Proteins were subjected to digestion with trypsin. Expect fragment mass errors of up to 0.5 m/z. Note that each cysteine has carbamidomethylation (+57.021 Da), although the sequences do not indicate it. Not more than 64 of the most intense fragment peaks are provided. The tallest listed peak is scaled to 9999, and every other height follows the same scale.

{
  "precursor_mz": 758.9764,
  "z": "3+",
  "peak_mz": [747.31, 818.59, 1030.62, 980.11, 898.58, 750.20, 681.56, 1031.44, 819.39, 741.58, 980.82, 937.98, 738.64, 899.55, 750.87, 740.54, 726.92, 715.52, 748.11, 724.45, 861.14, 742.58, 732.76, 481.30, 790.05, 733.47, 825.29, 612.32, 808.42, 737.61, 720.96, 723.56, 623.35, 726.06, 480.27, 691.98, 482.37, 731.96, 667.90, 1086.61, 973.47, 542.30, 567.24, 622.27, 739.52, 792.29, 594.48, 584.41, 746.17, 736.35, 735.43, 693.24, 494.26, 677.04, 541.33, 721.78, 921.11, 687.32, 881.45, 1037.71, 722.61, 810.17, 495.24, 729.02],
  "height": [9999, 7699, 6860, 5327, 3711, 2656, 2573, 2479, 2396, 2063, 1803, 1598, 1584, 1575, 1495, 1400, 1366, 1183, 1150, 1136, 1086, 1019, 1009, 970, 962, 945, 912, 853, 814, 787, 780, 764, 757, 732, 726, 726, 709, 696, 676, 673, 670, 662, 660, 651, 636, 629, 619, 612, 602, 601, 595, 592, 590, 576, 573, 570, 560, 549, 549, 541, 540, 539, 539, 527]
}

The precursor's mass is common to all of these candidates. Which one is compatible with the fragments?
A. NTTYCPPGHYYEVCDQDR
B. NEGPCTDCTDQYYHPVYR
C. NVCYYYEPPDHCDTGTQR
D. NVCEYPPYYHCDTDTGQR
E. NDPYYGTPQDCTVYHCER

Chosen: A (NTTYCPPGHYYEVCDQDR). Matches among the b and y ions: 12 for A, 2 for B, 2 for C, 4 for D and 2 for E.

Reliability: 99%
Matched peaks:
| m/z | ion |
|---|---|
| 480.27 | b4+ |
| 481.30 | y11+++ |
| 622.27 | b5-H2O+ |
| 693.24 | y5+ |
| 733.47 | b12-H2O++ |
| 792.29 | y6+ |
| 818.59 | y13++ |
| 898.58 | y14++ |
| 980.11 | y15++ |
| 1030.62 | y16++ |